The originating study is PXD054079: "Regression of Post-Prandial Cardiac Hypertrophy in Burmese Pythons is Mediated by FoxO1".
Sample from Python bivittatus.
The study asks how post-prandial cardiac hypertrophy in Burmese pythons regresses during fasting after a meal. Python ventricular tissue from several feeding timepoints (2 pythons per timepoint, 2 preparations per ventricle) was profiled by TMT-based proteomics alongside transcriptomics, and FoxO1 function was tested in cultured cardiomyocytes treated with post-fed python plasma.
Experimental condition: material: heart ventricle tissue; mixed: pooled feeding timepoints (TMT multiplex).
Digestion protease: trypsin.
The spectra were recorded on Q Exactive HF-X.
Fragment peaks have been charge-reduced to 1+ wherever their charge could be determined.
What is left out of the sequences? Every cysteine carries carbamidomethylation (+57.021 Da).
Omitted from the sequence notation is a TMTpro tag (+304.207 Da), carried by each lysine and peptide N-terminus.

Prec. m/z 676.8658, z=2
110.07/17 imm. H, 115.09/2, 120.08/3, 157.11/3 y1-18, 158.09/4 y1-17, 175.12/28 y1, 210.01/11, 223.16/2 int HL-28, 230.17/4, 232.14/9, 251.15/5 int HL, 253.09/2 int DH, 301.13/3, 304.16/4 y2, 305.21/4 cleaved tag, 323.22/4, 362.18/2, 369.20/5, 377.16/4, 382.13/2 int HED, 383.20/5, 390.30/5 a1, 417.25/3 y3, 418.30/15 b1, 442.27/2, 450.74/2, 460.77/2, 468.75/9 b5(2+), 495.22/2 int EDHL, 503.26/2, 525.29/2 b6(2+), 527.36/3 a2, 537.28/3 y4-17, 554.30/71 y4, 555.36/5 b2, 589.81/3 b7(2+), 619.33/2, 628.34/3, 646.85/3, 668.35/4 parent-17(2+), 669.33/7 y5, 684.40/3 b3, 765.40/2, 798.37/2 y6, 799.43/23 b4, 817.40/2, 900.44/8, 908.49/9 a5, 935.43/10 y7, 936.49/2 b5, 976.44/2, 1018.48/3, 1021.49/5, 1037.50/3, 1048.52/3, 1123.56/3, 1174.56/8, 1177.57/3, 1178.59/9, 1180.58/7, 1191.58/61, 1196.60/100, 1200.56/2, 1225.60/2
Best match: LHEDHLER
Probability correct: 0.99
PTMs: only the fixed ones; Elemental formula: C52[13C]7H94N16[15N]2O18; Precursor mass error: +0.1 ppm; Intensity explained: 47%; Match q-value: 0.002; Taxon: Python bivittatus; Residues the ladder does not order: none